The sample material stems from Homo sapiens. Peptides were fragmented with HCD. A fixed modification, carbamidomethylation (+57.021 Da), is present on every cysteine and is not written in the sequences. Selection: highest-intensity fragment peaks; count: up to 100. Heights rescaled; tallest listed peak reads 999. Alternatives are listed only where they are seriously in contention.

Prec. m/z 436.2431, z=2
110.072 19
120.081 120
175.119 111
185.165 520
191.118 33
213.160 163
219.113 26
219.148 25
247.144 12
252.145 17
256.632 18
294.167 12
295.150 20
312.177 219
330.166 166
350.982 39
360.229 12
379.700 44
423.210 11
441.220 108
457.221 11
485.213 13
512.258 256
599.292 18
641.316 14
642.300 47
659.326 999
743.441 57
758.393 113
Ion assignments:
175.119 → y1
312.177 → y2
441.220 → y3
512.258 → y4
256.632 → y4^2+
659.326 → y5
330.166 → y5^2+
758.393 → y6
379.700 → y6^2+
213.160 → b2
360.229 → b3
294.167 → y2-18
295.150 → y2-17
423.210 → y3-18
641.316 → y5-18
642.300 → y5-17
185.165 → a2
191.118 → int(FA-28)
219.113 → int(FA)
219.148 → int(VF-28)
247.144 → int(VF)
485.213 → int(FAEH)
110.072 → imm(H)
120.081 → imm(F)
ID: LVFAEHR (0.99)
Molecular formula: C40H62N12O10